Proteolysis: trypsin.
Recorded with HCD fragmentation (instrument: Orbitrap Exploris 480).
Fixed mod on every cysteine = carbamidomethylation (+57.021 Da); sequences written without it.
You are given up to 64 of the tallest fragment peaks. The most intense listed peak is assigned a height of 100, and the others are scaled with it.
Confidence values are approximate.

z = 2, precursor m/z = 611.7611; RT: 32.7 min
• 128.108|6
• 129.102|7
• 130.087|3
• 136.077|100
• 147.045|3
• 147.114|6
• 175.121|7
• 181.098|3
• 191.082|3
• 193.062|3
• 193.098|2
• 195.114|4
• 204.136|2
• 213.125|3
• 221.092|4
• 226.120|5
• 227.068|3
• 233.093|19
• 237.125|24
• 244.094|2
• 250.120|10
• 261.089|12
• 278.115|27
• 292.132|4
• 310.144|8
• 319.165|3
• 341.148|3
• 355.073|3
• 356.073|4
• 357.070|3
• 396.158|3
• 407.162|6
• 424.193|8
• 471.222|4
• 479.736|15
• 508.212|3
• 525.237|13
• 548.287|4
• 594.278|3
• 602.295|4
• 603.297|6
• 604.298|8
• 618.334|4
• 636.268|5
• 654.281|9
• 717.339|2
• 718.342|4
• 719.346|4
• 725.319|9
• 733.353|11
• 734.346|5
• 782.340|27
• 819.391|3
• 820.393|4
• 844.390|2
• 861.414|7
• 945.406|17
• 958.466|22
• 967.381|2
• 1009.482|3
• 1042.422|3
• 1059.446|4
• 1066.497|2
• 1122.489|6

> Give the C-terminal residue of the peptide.
K, lysine.

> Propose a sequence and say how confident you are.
{"YNYGAETNM[Dioxidation]K": "90%"}

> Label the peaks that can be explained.
129.10 is y1-H2O; 130.09 is y1-NH3; 136.08 is imm. Y; 147.11 is y1; 193.10 is int(YG-CO); 221.09 is int(YG); 250.12 is a2; 261.09 is b2-NH3; 278.12 is b2; 292.13 is int(YGA); 310.14 is y2; 407.16 is y3-NH3; 424.19 is y3; 508.21 is y4-NH3; 525.24 is y4; 636.27 is y5-H2O; 654.28 is y5; 725.32 is y6; 782.34 is y7; 945.41 is y8; 1042.42 is y9-NH3; 1059.45 is y9

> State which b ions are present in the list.
b2.

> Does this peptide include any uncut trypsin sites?
No, none.